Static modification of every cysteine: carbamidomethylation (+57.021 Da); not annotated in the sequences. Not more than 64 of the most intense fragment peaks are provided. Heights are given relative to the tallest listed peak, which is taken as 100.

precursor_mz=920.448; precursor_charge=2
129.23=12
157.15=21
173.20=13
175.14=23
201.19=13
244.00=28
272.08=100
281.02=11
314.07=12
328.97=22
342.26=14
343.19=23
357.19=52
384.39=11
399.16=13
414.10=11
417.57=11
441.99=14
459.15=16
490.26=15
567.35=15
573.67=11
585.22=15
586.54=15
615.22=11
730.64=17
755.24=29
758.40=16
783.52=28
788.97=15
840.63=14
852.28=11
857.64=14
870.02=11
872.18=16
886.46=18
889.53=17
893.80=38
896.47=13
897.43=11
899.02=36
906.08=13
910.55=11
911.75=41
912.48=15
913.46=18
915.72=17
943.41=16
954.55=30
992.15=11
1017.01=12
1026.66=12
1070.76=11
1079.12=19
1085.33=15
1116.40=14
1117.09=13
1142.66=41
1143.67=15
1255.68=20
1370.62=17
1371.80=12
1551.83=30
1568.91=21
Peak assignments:
y1: 175.14
y2: 272.08
y3: 343.19
y7: 783.52
y9: 954.55
y10: 1085.33
y11: 1142.66
y12: 1255.68
y13: 1370.62
b2: 129.23
b3: 244.00
b4: 357.19
b6: 585.22
b8: 755.24
b9: 886.46
b10: 943.41
b16: 1568.91
y1-H2O: 157.15
b6-H2O: 567.35
b16-NH3: 1551.83
prec-H2O 2+: 911.75
y11 iso1: 1143.67
y13 iso1: 1371.80
Leading candidate: GADIIDLGMGNPDLDAPR (confidence 99%)
Modified residues: none
Chemical formula: C77H126N22O28S
Monoisotopic mass: 1838.8833 Da
Intensity explained: 51%
Neutral mass: 1838.881 Da
Order not fixed by the main ion series: G1-A2, P12-D15

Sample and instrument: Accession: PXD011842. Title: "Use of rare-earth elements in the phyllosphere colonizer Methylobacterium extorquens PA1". The analysed material came from Methylorubrum extorquens PA1. Recorded for this sample: strain: PA1; material: bacterial cells; setting: in planta (Arabidopsis thaliana phyllosphere). The digesting enzyme was trypsin. Acquisition: HCD on Orbitrap Fusion. MS2 resolution: low (0.5 m/z tolerance).